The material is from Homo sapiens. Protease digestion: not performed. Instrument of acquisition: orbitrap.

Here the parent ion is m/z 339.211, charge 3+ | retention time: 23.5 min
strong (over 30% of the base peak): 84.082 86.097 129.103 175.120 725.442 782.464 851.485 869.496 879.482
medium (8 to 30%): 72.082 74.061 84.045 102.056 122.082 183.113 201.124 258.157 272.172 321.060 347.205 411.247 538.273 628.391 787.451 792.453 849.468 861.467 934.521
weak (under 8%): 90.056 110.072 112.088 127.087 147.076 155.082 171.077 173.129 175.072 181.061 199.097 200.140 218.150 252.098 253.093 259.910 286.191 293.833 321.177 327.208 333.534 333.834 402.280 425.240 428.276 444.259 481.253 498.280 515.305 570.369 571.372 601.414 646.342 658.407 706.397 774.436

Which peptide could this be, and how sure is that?
  KLKEVEAAK, probability 95%

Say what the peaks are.
72.082  V immonium
74.061  y1++
84.045  E-H2O immonium
84.082  K-NH3 immonium
86.097  L/I immonium
102.056  E immonium
129.103  y1-H2O
200.140  y2-H2O
201.124  y2-NH3
218.150  y2
333.534  precursor-NH3+++
444.259  y8++
646.342  y6
774.436  y7
851.485  b8-H2O
869.496  b8

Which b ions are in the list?
b8.